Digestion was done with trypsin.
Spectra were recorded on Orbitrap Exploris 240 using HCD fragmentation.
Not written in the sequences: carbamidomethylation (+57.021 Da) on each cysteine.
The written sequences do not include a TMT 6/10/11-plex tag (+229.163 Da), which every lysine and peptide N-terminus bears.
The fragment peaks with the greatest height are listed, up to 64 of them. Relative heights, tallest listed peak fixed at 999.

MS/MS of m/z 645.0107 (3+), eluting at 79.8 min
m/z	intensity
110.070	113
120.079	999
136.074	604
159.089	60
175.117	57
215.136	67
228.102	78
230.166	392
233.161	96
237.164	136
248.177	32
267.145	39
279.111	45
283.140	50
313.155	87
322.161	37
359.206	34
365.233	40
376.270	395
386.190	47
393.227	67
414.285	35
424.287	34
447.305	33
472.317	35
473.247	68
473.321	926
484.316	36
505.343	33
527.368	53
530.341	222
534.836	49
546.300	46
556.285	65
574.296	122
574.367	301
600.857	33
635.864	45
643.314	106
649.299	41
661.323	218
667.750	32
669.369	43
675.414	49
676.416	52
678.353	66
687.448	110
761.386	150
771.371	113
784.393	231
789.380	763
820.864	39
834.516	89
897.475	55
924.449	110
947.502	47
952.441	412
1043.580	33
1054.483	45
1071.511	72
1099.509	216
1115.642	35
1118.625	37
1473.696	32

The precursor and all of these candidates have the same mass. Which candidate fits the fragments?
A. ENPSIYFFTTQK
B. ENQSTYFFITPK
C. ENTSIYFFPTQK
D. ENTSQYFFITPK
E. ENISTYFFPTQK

It is D, ENTSQYFFITPK.

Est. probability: 99%
Ions assigned: 120.079 (imm(F)); 136.074 (imm(Y)); 215.136 (int(IT)); 230.166 (intact tag); 237.164 (y2^2); 359.206 (b1); 376.270 (y1); 473.247 (b2); 473.321 (y2); 546.300 (a3); 556.285 (b3-18); 574.296 (b3); 574.367 (y3); 643.314 (b4-18); 661.323 (b4); 687.448 (y4); 761.386 (a5); 771.371 (b5-18); 789.380 (b5); 834.516 (y5); 924.449 (a6); 952.441 (b6); 1071.511 (a7); 1099.509 (b7)